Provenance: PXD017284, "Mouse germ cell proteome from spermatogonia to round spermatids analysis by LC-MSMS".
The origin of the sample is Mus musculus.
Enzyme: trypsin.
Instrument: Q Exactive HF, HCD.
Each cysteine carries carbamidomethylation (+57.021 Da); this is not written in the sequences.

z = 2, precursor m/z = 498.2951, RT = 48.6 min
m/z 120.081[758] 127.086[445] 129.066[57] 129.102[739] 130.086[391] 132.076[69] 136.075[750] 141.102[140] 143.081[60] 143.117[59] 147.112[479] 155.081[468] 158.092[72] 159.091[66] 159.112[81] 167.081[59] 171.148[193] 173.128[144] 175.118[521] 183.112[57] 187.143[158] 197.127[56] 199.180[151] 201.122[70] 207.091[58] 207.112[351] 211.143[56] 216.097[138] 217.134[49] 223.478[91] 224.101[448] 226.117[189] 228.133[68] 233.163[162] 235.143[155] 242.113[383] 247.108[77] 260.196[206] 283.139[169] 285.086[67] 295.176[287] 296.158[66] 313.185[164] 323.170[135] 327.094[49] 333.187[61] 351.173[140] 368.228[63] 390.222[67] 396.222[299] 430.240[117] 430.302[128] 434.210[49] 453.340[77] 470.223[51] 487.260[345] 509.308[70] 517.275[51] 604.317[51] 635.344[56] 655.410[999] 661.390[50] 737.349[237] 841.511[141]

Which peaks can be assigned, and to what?
147.112 is y_1 +K; 260.196 is y_2 +L; 430.302 is y_4 +GL; 655.410 is y_6 +PQ; 841.511 is y_8 +SV; 155.081 is b_2 +GP; 242.113 is b_3 +S; 129.102 is y_1-H2O; 130.086 is y_1-NH3; 224.101 is b_3-H2O; 323.170 is b_4-H2O; 127.086 is a_2; 283.139 is int PQG; 396.222 is int PQGL; 509.308 is int PQGLL

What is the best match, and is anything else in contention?
GPSVPQGLLK
Confidence: 0.99

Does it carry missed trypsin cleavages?
Zero.

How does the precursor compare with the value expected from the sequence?
From the calculated m/z, 498.2978, an error of -5.5 ppm follows.

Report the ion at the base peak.
The m/z 655.410 peak is y_6, meaning the last 6 residues (PQGLLK), charge 1+.